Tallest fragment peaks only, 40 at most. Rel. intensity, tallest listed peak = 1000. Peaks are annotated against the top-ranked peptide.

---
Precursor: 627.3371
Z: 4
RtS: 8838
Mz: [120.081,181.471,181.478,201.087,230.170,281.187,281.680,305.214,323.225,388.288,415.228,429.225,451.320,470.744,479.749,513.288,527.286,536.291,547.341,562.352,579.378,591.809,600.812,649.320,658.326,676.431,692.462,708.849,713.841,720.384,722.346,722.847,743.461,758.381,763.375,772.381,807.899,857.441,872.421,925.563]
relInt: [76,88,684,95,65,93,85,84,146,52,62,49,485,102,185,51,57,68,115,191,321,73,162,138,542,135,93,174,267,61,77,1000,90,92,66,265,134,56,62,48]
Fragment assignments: y1 +K(+304.21) (451.32) | y2 +Q (579.38) | y3 +L (692.46) | b4 (720.38) | b5 +H (857.44) | b5 2+ (429.23) | b6 2+ +T (479.75) | b7 2+ +L (536.29) | b8 2+ +E (600.81) | b9 2+ +D (658.33) | b10 2+ +E (722.85) | b11 2+ +V (772.38) | b12 2+ +A (807.90) | b13 2+ +E (872.42) | y2-NH3 (562.35) | y2-NH3 2+ (281.68) | b6-H2O 2+ (470.74) | b7-H2O 2+ (527.29) | b8-H2O 2+ (591.81) | b9-H2O 2+ (649.32) | b10-H2O 2+ (713.84) | b11-H2O 2+ (763.38) | int. AE (201.09) | tag ion (305.21)
Putative IDs:
- (+304.21)-ESQAHTLEDEVAEALQK(+304.21), 99%
Theoretical neutral mass: 2505.3208 Da | Matched intensity: 69% | Bonds covered: 13 of 16 | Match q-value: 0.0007 | From protein: Secretogranin-3 (Scg3, P47867) | Location: 186-202 | Species: Mus musculus | Cleavage: one end was not made by the enzyme | Stretches of unproven order: E1-A4

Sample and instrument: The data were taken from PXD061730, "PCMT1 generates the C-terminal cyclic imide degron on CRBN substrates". Organisms in this study: Homo sapiens and Mus musculus. Experimental condition: run type: fraction series; material: hippocampus; tmt channels: wild type and Crbn knockout mice (4 each); fraction: 4. The protease used was trypsin. Fragmentation by HCD; spectra measured on Orbitrap Eclipse.